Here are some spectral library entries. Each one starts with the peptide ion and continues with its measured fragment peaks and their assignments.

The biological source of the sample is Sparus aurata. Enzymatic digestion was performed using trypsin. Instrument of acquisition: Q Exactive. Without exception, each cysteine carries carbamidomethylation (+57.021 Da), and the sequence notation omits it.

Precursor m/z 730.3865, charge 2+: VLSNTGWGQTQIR
101.071 28 imm(Q)
102.055 19
110.071 28
117.102 20
120.080 34
127.086 20
129.066 13
129.102 65
130.086 15
136.075 17
141.102 9
147.112 32
159.091 17 imm(W)
173.091 12
173.128 9 int. LS-CO
175.089 16
175.118 40 y(1)
185.091 10
185.164 78 a(2)
197.128 12
201.123 15 int. LS
202.081 16 int. SN
203.084 31
207.112 9
211.107 11
212.102 9
213.159 47 b(2)
215.138 26
216.097 18 int. NT
221.128 25
226.117 18
228.133 28
243.133 15
248.159 11
258.144 12
261.154 20
262.117 12
286.175 12
288.202 12 y(2)
300.191 9 b(3)
303.129 17 int. SNT
319.138 17
326.169 15
377.181 10
397.205 20 b(4)-NH3
415.217 9
497.281 20
501.264 37
517.307 21 y(4)
602.294 9
615.300 11 y(11)-H2O++
645.362 14 y(5)
702.385 97 y(6)
861.482 62
888.465 41 y(7)
932.521 29
943.421 9
945.486 100 y(8)
996.470 34
1046.526 37 y(9)
1160.578 22 y(10)
1230.565 27
1231.544 12
1247.607 71 y(11)
How sure: 99%

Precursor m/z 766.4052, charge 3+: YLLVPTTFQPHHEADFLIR
159.090 3
171.112 5 int. PT-CO
175.118 12 y(1)
181.096 4 int. PT-H2O
185.164 11 int. LV-CO
199.106 6 int. PT
199.179 3 int. LL-CO
201.086 4 int. EA
201.122 3
213.158 3 int. LV
227.101 3
227.174 5 int. LL
235.117 6 int. PH
249.158 58 a(2)
276.132 4 int. FQ
277.153 100 b(2)
282.143 10 int. PTT-H2O
300.153 6 int. PTT
345.215 4
348.185 5
390.236 40 b(3)
419.225 4
429.211 3
447.220 4 int. PTTF
461.309 4
463.211 4
464.247 7
500.760 3 y(8)++
548.352 22 y(4)
569.290 4 y(9)++
575.279 10 int. PTTFQ
603.636 5
617.815 11 y(10)++
629.810 6
663.327 8
672.838 3 y(11)-H2O++
673.333 7 y(11)-NH3++
695.330 6
734.416 7 y(6)
751.872 3
755.377 5 y(12)++
762.395 6
780.382 4
805.901 9 y(13)++
809.388 3
821.900 6
856.425 9 y(14)++
861.415 4
863.456 12 y(7)
891.437 4
895.946 6 y(15)-H2O++
896.445 10 y(15)-NH3++
904.951 74 y(15)++
930.945 4
954.483 9 y(16)++
1000.514 17 y(8)
1011.028 4 y(17)++
1020.474 4
1032.520 4
1091.514 3
1137.573 6 y(9)
1234.625 54 y(10)
1261.549 5
1362.685 4 y(11)
How sure: 99%

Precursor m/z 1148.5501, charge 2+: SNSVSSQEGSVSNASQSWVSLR
168.064 10
175.118 31 y(1)
187.107 8 int. SV
196.451 8
202.081 24 b(2)
204.085 17
258.107 9 int. QE
271.102 52 b(3)-H2O
272.086 5 b(3)-NH3
274.090 12
282.892 9
285.118 8
288.201 12 y(2)
289.112 34 b(3)
313.113 6
343.159 12
360.186 8 a(4)
370.170 20 b(4)-H2O
375.233 73 y(3)
388.181 6 b(4)
432.170 10 int. SSQE
442.028 10
457.202 9 b(5)-H2O
474.301 34 y(4)
570.248 7
579.272 7
587.323 6
654.286 6
660.379 20 y(5)
672.290 5 b(7)-H2O
747.410 42 y(6)
756.304 7
785.739 6
785.853 9
819.341 6 b(8)
875.469 9 y(7)
876.370 6 b(9)
927.376 6
962.501 43 y(8)
1015.532 6 y(9)-H2O
1033.539 29 y(9)
1136.704 5
1139.517 7
1140.038 8
1172.248 6
1217.589 8 y(11)-NH3
1234.611 100 y(11)
1333.675 29 y(12)
1334.679 30 y(12) iso1
1416.688 6
1420.710 25 y(13)
1459.729 9 y(14)-H2O
1460.713 8 y(14)-NH3
1477.730 88 y(14)
1588.756 11 y(15)-H2O
1606.770 49 y(15)
1718.804 7
1734.812 21
1768.039 9
1768.255 10
1821.860 16 y(17)
1822.863 26 y(17) iso1
1891.876 7 y(18)-NH3
1908.892 37 y(18)
How sure: 90%

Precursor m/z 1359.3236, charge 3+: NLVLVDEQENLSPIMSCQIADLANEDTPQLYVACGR
289.095 7 int. CQ
299.207 5 a(3)
327.201 43 b(3)
339.201 9 int. PQL
375.143 4 y(3)-NH3
376.126 8 int. SCQ
392.169 22 y(3)
440.285 21 b(4)
463.206 64 y(4)
485.232 4 int. QENL
502.265 5 int. PQLY
507.168 5 int. MSCQ
532.269 5 y(9)++
539.354 15 b(5)
562.274 45 y(5)
675.274 4
717.301 11 int. PIMSCQ
725.335 46 y(6)
729.302 7
783.421 6 b(7)
804.335 4
806.314 4
828.365 7
830.390 13
838.419 20 y(7)
901.417 6
911.481 7 b(8)
917.423 4
941.457 7
1016.449 14
1040.520 13 b(9)
1063.531 100 y(9)
1103.478 4
1104.484 5
1109.549 4
1129.529 5
1130.539 5
1154.563 7 b(10)
1164.578 31 y(10)
1201.566 4
1216.566 4
1250.624 5 b(11)-NH3
1261.583 4 y(11)-H2O
1267.649 27 b(11)
1279.605 30 y(11)
1320.639 4
1336.662 6 b(12)-H2O
1337.665 11
1354.677 15 b(12)
1408.648 15 y(12)
1443.657 4
1505.662 8 y(13)-NH3
1522.689 41 y(13)
1558.685 4
1576.706 5 y(14)-NH3
1577.701 6 y(14)-NH3 iso1
1593.725 34 y(14)
1706.805 11 y(15)
1707.812 12 y(15) iso1
1804.824 4 y(16)-NH3
1821.835 17 y(16)
1875.839 5 y(17)-NH3
1892.880 17 y(17)
1974.077 4
How sure: 99%